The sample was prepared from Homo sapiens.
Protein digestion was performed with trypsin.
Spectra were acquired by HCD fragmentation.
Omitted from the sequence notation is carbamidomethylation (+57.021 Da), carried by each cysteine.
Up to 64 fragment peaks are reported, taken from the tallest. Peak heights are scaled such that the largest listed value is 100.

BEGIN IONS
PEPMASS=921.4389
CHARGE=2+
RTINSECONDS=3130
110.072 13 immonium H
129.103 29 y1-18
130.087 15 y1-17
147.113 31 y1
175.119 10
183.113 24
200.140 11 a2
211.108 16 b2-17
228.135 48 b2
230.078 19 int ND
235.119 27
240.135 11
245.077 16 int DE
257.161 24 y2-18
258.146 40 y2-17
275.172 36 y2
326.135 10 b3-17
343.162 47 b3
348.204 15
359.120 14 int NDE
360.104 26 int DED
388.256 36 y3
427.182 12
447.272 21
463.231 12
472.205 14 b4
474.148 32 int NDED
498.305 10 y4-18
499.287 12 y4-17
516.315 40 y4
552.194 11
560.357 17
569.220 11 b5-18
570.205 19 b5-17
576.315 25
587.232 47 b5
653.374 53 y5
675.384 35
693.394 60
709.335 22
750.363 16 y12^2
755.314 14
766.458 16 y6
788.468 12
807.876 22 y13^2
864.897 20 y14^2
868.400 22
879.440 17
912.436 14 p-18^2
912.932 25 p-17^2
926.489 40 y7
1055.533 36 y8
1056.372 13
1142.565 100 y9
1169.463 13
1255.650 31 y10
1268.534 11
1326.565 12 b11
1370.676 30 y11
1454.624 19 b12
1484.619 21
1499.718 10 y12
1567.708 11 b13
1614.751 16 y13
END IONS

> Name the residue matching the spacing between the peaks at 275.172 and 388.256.
Spacing 113.084 -> leucine or isoleucine (L/I), residue mass 113.084.

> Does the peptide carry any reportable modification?
No reportable modification.

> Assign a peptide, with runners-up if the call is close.
1. LNDEDLSECLHQIQK 0.99

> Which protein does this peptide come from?
Cubilin (CUBN, O60494), residues 73 to 87.

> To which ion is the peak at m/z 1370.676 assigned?
Peak at m/z 1370.676, assigned y11: the last 11 residues (DLSECLHQIQK), charge 1+.